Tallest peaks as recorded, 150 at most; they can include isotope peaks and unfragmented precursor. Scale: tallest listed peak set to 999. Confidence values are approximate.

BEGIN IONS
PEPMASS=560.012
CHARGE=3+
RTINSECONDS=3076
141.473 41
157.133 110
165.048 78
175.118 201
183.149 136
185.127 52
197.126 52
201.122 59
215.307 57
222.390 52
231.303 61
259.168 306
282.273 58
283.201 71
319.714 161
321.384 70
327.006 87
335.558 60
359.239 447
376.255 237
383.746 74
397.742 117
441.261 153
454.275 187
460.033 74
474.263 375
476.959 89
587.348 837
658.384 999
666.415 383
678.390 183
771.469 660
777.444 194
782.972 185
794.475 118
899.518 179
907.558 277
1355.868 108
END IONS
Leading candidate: LPIKDVIQLALDLAR
Chance of being right: 99%
Alternatives: none close
Mods: none | Chemical formula: C77H136N20O21 | Calculated mass: 1677.0189 Da | Share of listed intensity explained: 66% | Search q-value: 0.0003
Annotated peaks:
* 175.118 = y1
* 359.239 = y3
* 474.263 = y4
* 587.348 = y5
* 658.384 = y6
* 771.469 = y7
* 899.518 = y8
* 782.972 = y14^2
* 666.415 = b6
* 907.558 = b8
* 441.261 = y8-H2O^2
* 183.149 = a2
* 157.133 = LA-CO internal
* 185.127 = LA internal

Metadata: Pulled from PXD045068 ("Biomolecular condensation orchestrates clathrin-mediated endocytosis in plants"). The sample comes from Arabidopsis thaliana. PSB-D Arabidopsis cell suspension cultures expressing AtEH1-linker-TurboID; biotinylated proteins streptavidin-enriched and digested; LC-MS/MS on Q Exactive; Mascot search; enrichment scored against unrelated-bait TurboID datasets. Conditions of this sample: strain: PSB-D; material: cell suspension culture. Digested with trypsin. The instrument used was Q Exactive.